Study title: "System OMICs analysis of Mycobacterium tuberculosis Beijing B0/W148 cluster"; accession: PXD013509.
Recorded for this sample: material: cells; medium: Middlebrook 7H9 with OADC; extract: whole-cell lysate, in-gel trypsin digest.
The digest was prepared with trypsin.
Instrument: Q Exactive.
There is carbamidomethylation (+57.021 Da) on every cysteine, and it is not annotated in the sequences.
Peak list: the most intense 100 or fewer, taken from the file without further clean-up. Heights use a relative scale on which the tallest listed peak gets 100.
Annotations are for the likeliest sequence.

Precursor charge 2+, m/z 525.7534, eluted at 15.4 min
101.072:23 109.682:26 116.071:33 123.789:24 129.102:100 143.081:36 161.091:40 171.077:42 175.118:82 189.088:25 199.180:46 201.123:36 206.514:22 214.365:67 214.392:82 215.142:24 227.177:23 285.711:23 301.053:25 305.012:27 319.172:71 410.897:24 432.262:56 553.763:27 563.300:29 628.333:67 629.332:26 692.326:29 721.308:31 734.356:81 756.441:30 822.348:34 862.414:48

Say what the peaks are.
101.072: Imm-Q
161.091: a2
171.077: b2-H2O
175.118: y1
189.088: b2
319.172: y3
432.262: y4
563.300: y5
734.356: y7
862.414: y8

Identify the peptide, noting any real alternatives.
  STQGNMISGR [99%]

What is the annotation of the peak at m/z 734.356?
Assignment for m/z 734.356: y7, i.e. the last 7 residues (GNMISGR), charge 1+.

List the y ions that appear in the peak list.
y1, y3, y4, y5, y7 and y8.

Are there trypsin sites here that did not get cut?
None.